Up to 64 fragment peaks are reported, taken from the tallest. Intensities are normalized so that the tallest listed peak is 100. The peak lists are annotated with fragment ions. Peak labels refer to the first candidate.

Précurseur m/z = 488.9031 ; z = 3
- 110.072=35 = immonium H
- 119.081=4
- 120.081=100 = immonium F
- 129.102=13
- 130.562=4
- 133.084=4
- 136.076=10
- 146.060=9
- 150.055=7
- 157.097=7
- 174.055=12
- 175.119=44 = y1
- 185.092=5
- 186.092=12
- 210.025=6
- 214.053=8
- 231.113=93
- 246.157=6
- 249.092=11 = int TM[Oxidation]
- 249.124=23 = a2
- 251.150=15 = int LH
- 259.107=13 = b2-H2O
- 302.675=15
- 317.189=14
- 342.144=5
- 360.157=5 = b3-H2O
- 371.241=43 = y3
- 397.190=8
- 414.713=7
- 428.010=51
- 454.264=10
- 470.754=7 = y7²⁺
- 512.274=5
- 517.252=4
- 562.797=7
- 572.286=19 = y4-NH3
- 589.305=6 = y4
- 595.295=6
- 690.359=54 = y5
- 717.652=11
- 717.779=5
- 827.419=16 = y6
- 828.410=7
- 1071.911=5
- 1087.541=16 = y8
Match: EFTM[Oxidation]LHTW[Dioxidation]PVR
Reliability: 90%
Mods: oxidation on M4 and dioxidation on W8
Molecular formula: C66H97N17O19S
Calculated monoisotopic mass: 1463.6867 Da
Precursor error: +0.5 ppm
Explained intensity: 53%
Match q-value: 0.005
Taxon: Brachypodium distachyon
Observed mass: 1463.687 Da

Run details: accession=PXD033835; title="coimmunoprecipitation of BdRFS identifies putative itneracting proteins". Derived from Brachypodium distachyon. Conditions of this sample: material: leaf; health: healthy; extract: co-immunoprecipitation eluate, in-gel trypsin digest. enzyme=trypsin. Acquired on Q Exactive HF. Where isotope peaks gave a fragment's charge, it was converted to its singly charged m/z.